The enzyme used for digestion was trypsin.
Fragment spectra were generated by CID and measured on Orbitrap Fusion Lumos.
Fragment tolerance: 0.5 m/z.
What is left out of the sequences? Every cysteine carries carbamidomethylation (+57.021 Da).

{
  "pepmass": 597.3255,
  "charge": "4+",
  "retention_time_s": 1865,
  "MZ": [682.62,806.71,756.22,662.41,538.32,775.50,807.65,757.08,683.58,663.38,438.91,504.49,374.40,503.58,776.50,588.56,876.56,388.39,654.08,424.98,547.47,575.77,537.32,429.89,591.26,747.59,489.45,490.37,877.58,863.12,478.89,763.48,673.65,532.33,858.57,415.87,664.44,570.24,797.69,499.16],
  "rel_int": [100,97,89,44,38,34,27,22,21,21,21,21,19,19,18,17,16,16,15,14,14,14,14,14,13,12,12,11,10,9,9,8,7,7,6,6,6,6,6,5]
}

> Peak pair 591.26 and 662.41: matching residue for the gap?
The spacing comes out at 71.15. That corresponds to alanine (A), residue mass 71.04.

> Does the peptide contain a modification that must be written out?
No, there is none to report.

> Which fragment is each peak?
y5 = 537.32 | y9^2 = 478.89 | y10^2 = 547.47 | y12^2 = 654.08 | y13^2 = 682.62 | y14^2 = 756.22 | y15^2 = 806.71 | y15^3 = 538.32 | y16^2 = 863.12 | b5 = 591.26 | b6 = 662.41 | b7 = 775.50 | b7^2 = 388.39 | b8 = 876.56 | b8^2 = 438.91 | y15-H2O^2 = 797.69 | b8-H2O = 858.57 | b6 13C = 663.38 | b7 13C = 776.50 | b8 13C = 877.58

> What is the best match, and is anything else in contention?
1) GRYITALTFGNVHGAYKPGHVK, probability 0.99

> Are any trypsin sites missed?
1: after R2.

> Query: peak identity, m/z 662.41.
The annotation at m/z 662.41 is b6, which stands for the first 6 residues (GRYITA), charge 1+.